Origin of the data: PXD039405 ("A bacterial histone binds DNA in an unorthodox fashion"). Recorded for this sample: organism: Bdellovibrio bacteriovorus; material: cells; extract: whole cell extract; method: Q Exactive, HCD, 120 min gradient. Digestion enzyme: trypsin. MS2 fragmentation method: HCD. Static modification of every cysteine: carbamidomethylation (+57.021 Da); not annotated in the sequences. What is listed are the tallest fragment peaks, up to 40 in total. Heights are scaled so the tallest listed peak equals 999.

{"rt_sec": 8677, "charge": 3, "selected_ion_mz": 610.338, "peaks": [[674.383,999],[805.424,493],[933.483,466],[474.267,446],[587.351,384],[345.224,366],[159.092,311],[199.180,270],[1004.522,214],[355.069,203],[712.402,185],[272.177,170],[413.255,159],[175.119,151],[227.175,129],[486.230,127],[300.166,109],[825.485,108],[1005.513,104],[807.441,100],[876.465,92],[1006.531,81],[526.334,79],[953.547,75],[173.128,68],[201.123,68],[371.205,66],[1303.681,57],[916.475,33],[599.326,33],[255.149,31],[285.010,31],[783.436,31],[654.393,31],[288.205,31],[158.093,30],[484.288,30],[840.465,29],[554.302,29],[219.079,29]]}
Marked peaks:
175.119 y1 +R
288.205 y2 +L
345.224 y3 +G
474.267 y4 +E
587.351 y5 +L
674.383 y6 +S
805.424 y7 +M
876.465 y8 +A
933.483 y9 +G
1004.522 y10 +A
227.175 b2 +LL
413.255 b3 +W
526.334 b4 +L
712.402 b6 +AD
825.485 b7 +L
953.547 b9 +AG
158.093 y1-NH3
199.180 a2
173.128 int. SL-CO
201.123 int. SL
219.079 int. MS
371.205 int. WLA
159.092 W immonium
Call: LLWLADLAGAMSLEGLR (medium); else LLWLADIAGAMSLEGLR (very low)
These differ only by I and L, which have the same mass.